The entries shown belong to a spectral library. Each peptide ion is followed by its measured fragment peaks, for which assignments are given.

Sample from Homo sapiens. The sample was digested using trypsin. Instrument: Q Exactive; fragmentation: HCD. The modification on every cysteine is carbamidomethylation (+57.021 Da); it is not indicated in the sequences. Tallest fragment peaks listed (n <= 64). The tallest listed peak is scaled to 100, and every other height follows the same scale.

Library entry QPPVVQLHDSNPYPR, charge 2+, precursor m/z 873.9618
<peaks>
1621.849(4)
1619.826(26) y14 M+1
1618.819(16) y14
1522.776(11) y13 M+1
1521.785(7) y13
1470.665(3)
1326.693(5)
1325.660(5) y11
1228.590(5)
1227.603(6)
1226.618(7) y10
1217.553(9)
1216.576(20)
1119.495(4)
1098.545(8) y9
987.452(3)
985.459(11) y8
886.485(4)
866.433(6)
865.447(16) precursor-NH3^2
864.952(8) precursor-H2O^2
848.400(6) y7
811.422(13)
810.430(100) y14^2 M+1
809.925(60) y14^2
801.428(5) y14-NH3^2
761.907(9) y13^2 M+1
761.406(5) y13^2
733.372(13) y6
609.277(4)
608.788(9)
599.242(4)
581.234(3)
571.234(6)
553.225(3)
532.292(5) y4
529.276(4)
521.314(3) b5
517.192(6)
503.302(3) b5-H2O
500.165(7)
499.194(3)
482.163(3)
472.190(3)
445.207(3)
418.219(3) y3-NH3
393.259(5)
359.128(3)
351.151(3)
350.134(4)
332.130(3)
313.192(5)
294.184(5) int(PPV)
283.181(7)
272.177(4) y2
256.169(4)
244.094(4)
242.153(11)
230.081(3)
208.111(3) b2-H2O
201.125(4)
169.135(4)
129.104(8)
120.082(7)
</peaks>
Estimated probability: 0.99